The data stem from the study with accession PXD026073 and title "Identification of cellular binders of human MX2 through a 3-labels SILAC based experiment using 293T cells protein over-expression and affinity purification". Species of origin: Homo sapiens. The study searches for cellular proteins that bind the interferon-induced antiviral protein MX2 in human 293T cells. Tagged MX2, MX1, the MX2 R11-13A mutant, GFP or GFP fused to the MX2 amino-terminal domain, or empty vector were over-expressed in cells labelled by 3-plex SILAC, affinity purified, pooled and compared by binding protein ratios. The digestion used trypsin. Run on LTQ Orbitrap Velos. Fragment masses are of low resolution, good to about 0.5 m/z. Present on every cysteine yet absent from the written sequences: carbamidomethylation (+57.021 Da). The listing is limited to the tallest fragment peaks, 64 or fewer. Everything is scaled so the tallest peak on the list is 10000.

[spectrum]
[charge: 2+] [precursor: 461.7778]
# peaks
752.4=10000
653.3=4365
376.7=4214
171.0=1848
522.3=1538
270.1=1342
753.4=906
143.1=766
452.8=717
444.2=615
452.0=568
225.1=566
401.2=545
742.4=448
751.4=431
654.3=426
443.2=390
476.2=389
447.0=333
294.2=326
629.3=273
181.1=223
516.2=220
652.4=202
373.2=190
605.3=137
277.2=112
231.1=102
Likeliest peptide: AVVMDLLR(+6)
Match confidence: firm, 99%
Molecular formula: C34[13C]6H73N11O11S
Precursor error: -0.3 ppm
Cleavages seen: 6 of 7
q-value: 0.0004
Protein match: Acetyl-CoA carboxylase 1 (ACACA, Q13085)
Protein positions: 985-992
Neutral mass: 921.541 Da
Interpreted peaks:
181.1 y1
294.2 y2
522.3 y4
653.3 y5
752.4 y6
376.7 y6^2
171.0 b2
270.1 b3
401.2 b4
516.2 b5
629.3 b6
742.4 b7
277.2 y2-17
143.1 a2
452.8 precursor-18^2
654.3 y5+i
753.4 y6+i